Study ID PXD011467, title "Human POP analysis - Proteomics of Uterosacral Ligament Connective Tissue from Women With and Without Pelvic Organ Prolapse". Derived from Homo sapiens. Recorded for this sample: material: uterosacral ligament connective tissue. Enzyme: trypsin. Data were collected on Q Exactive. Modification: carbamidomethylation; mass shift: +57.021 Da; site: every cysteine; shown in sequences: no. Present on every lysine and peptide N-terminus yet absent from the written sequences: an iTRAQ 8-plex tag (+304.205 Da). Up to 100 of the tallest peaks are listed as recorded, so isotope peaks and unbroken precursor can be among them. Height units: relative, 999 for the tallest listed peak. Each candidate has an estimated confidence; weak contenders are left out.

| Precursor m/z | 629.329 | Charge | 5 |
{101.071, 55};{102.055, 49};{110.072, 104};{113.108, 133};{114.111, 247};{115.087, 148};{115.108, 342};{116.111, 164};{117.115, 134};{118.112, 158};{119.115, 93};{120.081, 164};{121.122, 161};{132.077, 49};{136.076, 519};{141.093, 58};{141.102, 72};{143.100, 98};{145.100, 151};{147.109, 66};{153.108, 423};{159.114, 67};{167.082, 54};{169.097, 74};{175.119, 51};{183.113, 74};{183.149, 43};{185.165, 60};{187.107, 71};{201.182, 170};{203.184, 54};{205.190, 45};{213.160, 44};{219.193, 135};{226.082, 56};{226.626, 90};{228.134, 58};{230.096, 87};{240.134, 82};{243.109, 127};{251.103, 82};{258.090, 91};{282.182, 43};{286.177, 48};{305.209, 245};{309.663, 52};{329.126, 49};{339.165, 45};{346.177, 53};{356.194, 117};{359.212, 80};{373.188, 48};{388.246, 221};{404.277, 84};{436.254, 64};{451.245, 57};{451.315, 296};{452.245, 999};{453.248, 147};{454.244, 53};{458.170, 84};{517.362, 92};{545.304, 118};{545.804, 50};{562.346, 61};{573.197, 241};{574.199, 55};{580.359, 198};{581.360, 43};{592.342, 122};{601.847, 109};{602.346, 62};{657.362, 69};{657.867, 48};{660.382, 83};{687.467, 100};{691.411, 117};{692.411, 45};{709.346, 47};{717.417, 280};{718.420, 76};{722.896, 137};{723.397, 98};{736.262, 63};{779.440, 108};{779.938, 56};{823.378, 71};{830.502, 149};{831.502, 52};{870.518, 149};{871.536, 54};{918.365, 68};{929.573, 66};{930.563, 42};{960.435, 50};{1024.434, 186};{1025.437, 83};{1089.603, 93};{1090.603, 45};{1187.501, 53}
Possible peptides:
1) M[+15.9949]PCAEDYLSVVLNQLCVLHEK - confident, 99%
PTMs: oxidation on M1
Chemical formula: C123[13C]14H224N34[15N]2O41S3
Intensity explained: 61%
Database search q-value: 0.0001
Protein match: Albumin (ALB, P02768)
Position in protein: 470-490
Taxon: Homo sapiens
Precursor neutral mass: 3141.609 Da
Peaks accounted for: y1 at 451.32; y2 at 580.36; y3 at 717.42; y3++ at 359.21; y4 at 830.50; y5 at 929.57; y6 at 1089.60; y6++ at 545.30; y7++ at 601.85; y9++ at 722.90; y10++ at 779.44; b1 at 452.25; b6 at 1024.43; b7 at 1187.50; y2-H2O at 562.35; y8-NH3++ at 657.36; b6-CH4SO at 960.44; internal SVV at 286.18; internal PCA at 329.13; internal LNQ at 356.19; internal LCV at 373.19; internal PCAE at 458.17; internal PCAED at 573.20; internal PCAEDY at 736.26; imm. Q at 101.07; imm. E at 102.06; imm. H at 110.07; imm. Y at 136.08; whole tag at 305.21; tag reporter at 113.11; tag reporter at 114.11; tag reporter at 115.11; tag reporter at 116.11; tag reporter at 117.12; tag reporter at 118.11; tag reporter at 119.12; tag reporter at 121.12; b1 M+1 at 453.25; y6++ M+1 at 545.80; internal PCAED M+1 at 574.20; y2 M+1 at 581.36; y7++ M+1 at 602.35; y8-NH3++ M+1 at 657.87; y3 M+1 at 718.42; y9++ M+1 at 723.40; y10++ M+1 at 779.94; y4 M+1 at 831.50; b6 M+1 at 1025.44; y6 M+1 at 1090.60